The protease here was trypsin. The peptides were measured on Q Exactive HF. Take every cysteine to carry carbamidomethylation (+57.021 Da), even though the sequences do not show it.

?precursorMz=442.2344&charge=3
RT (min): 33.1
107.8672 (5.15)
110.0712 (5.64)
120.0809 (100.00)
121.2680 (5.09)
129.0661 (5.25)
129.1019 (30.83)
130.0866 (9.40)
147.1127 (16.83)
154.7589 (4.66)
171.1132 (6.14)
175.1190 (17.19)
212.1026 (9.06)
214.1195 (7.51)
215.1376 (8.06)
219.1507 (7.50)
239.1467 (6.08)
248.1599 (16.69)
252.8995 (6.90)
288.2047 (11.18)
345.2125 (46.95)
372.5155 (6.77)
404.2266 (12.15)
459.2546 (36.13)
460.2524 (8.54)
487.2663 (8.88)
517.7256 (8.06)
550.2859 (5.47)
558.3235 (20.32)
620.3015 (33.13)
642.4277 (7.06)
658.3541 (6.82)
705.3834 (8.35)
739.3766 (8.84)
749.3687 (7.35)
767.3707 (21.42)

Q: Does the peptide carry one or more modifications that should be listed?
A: No, nothing to report.

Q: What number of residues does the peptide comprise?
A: 12 residues long.

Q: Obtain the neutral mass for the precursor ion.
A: By the relation M = (m/z − 1.00728) × 3, M is 1323.681 Da.

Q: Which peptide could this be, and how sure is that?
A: KFGATDFVNPTK (prob. 99%)

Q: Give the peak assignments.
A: 120.0809 [Imm-F], 345.2125 [y3], 459.2546 [y4], 620.3015 [b6], 129.1019 [y1-18], 767.3707 [b7], 558.3235 [y5], 147.1127 [y1], 248.1599 [y2], 404.2266 [b4], 130.0866 [y1-17], 212.1026 [NP internal], 487.2663 [b5-18], 739.3766 [a7], 214.1195 [VN internal], 129.0661 [GA internal]

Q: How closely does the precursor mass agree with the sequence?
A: The m/z calculates to 442.2347, so the error is -0.7 ppm.

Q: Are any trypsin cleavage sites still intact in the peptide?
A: Yes, 1; the enzyme did not cut after K1.